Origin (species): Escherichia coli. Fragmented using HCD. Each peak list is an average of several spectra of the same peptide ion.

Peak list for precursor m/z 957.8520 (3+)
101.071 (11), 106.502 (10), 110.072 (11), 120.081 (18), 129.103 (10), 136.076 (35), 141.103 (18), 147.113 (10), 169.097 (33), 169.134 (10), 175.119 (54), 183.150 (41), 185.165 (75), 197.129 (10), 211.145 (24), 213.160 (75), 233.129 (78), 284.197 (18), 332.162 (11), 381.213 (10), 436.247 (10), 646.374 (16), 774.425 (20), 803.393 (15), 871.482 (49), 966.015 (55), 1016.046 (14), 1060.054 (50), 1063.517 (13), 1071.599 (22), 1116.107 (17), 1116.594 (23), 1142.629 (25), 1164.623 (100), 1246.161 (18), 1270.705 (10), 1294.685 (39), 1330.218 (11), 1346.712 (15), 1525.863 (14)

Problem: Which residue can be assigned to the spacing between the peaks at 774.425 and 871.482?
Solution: Here the gap is 97.057, a match for proline (P) with its residue mass of 97.053.

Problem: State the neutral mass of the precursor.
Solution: 2870.534 Da, found by subtracting 1.00728 from the m/z and multiplying the difference by 3.

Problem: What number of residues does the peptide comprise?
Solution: 28 residues.

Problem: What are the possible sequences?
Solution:
  VIAPYPLSTPVADIAAQALSPQGIVAMR with a sodium ion in place of a proton (+21.982 Da) (unlocalised) | firm, 99%

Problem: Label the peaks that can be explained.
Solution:
imm Q	101.071
imm Y	136.076
internal AP-CO	141.103
internal AP	169.097
internal PV-CO	169.134
y1	175.119
internal PL-CO	183.150
a2	185.165
internal PV	197.129
internal PL	211.145
b2	213.160
b3	284.197
internal APY	332.162
y8++	436.247
y6	646.374
y7	774.425
y8	871.482
y20++	1016.046
y10	1071.599
y22++	1116.107
y22++ isotope	1116.594
y11	1142.629
y23++	1164.623
y24++	1246.161
y12	1270.705
y25++	1294.685
y26++	1330.218
b13	1346.712
y15	1525.863

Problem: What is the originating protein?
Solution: Histidinol-phosphate aminotransferase (hisC, P06986), residues 239 to 266.

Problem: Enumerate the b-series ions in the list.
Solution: b2, b3 and b13.

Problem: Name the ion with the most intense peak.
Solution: The ion y23++ accounts for m/z 1164.623: the last 23 residues (PLSTPVADIAAQALSPQGIVAMR), charge 2+.

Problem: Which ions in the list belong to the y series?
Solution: y1, y6, y7, y8, y10, y11, y12, y15, y20, y22, y23, y24, y25 and y26.